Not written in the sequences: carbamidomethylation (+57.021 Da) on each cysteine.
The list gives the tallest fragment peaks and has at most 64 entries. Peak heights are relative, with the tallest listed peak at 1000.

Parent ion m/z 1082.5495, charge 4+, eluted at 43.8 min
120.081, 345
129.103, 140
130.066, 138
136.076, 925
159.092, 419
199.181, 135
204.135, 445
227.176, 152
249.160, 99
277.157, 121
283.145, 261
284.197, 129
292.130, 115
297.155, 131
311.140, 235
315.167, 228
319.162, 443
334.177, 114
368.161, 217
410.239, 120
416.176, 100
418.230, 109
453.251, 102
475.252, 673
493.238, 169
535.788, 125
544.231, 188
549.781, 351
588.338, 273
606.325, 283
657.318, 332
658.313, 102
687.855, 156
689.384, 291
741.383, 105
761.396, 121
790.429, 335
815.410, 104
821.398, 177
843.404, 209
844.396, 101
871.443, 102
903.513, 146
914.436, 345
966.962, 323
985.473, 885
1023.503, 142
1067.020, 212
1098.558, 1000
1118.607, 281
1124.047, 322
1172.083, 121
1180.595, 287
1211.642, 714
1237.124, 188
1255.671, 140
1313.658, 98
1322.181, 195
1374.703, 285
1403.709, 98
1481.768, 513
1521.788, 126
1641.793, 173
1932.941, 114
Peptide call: MFHQIWAALLYFYGIILNSIYQCPEHSQLTTLGVDGK
Certainty: very high, 99%
Elemental formula: C202H300N48O54S2 | Precursor mass error: +1.0 ppm | Bonds covered: 29 of 36 | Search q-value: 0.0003 | Observed mass: 4326.169 Da
Ion assignments: 120.081 F immonium | 129.103 y1-H2O | 136.076 Y immonium | 159.092 W immonium | 199.181 internal LL-CO | 204.135 y2 | 227.176 internal LL | 249.160 internal LY-CO | 277.157 internal LY | 283.145 internal YF-CO | 284.197 internal GII | 292.130 internal YQ | 297.155 internal LNS-H2O | 311.140 internal YF | 315.167 internal LNS | 319.162 y3 | 334.177 internal YGI | 368.161 internal FYG | 416.176 b3 | 418.230 y4 | 475.252 y5 | 493.238 b8++ | 544.231 b4 | 549.781 b9++ | 588.338 y6 | 606.325 b10++ | 657.318 b5 | 687.855 b11++ | 689.384 y7 | 741.383 y14++ | 761.396 b12++ | 790.429 y8 | 821.398 y15++ | 843.404 b6 | 903.513 y9 | 914.436 b7 | 966.962 y17++ | 985.473 b8 | 1023.503 y18++ | 1067.020 y19++ | 1098.558 b9 | 1118.607 y11 | 1124.047 y20++ | 1180.595 y21++ | 1211.642 b10 | 1237.124 y22++ | 1255.671 y12 | 1313.658 y24-NH3++ | 1322.181 y24++ | 1374.703 b11 | 1403.709 y25++ | 1481.768 y14 | 1521.788 b12 | 1641.793 y15

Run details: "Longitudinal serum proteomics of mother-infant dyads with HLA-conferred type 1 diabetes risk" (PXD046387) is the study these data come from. The biological material was derived from Homo sapiens. The sample: material: serum; clinical group: HLA-conferred type 1 diabetes risk. Digestion enzyme: trypsin. For these measurements the instrument was Q Exactive HF and fragmentation was done by HCD.